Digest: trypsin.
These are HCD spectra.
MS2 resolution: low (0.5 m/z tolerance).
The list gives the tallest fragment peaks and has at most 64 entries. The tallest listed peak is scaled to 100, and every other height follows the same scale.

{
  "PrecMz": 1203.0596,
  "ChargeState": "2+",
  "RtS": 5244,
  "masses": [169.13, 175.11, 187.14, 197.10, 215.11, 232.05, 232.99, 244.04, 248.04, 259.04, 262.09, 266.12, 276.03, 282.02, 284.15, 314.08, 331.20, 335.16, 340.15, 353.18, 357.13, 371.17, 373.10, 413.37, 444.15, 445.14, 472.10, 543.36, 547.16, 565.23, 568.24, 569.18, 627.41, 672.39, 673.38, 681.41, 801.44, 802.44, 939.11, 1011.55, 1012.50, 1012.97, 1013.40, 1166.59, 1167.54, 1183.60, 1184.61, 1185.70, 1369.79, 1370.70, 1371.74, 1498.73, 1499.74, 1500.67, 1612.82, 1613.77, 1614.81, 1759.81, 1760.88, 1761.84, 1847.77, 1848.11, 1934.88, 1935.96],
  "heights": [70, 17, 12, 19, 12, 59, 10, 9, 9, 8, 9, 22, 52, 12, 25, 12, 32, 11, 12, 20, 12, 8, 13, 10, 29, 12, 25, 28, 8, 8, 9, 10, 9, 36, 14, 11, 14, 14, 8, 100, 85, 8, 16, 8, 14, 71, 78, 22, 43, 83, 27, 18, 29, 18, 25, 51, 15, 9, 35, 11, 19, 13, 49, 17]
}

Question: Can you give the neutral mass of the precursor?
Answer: 2404.105 Da, where the mass equals 2 times (m/z − 1.00728).

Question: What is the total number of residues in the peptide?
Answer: Peptide length = 20 residues.

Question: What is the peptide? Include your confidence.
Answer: DC[Carbamidomethyl]PVSSFNEWD[Carbamidomethyl]PLEEVIVGR - 90%

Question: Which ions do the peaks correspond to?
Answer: 175.11 -> y1, 215.11 -> y2-NH3, 232.05 -> y2, 248.04 -> a2, 259.04 -> b2-NH3, 276.03 -> b2, 314.08 -> y3-NH3, 331.20 -> y3, 373.10 -> b3, 444.15 -> a4 or y4, 472.10 -> b4, 543.36 -> y5, 672.39 -> y6, 673.38 -> y6 isotope, 801.44 -> y7, 1011.55 -> y9, 1166.59 -> y10-NH3, 1183.60 -> y10, 1369.79 -> y11, 1498.73 -> y12, 1612.82 -> y13, 1759.81 -> y14

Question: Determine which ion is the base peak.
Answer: m/z: 1011.55 | Ion: y9 | Description: the last 9 residues (PLEEVIVGR), charge 1+

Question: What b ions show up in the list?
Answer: b2, b3 and b4.